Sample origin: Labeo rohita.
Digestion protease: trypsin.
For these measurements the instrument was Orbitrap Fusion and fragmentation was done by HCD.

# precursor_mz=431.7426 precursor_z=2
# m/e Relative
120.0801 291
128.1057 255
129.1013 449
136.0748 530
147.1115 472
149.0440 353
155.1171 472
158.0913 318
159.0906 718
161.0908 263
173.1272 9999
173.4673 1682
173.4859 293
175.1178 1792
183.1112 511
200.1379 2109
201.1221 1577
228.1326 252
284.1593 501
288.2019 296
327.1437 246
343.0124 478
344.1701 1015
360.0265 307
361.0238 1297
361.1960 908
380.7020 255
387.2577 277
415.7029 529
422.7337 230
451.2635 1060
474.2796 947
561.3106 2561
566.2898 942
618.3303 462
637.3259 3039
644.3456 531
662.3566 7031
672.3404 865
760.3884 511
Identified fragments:
m/z 175.12: y1
m/z 361.20: y2
m/z 474.28: y3
m/z 561.31: y4
m/z 662.36: y5
m/z 201.12: b2
m/z 158.09: y1-NH3
m/z 344.17: y2-NH3
m/z 644.35: y5-H2O
m/z 183.11: b2-H2O
m/z 284.16: b3-H2O
m/z 173.13: a2
m/z 422.73: precursor-H2O 2+
m/z 159.09: immonium W
First choice: SLTSLWR (confident)
Chemical formula: C39H63N11O11
Calculated mass: 861.4709 Da
Mass error: -0.2 ppm
Matched intensity: 61%
Protein match: Chloride intracellular channel protein (ROHU_027148, A0A498MCJ8)
Protein positions: 243-249
Neutral mass: 861.471 Da
Stretches of unproven order: S1-L2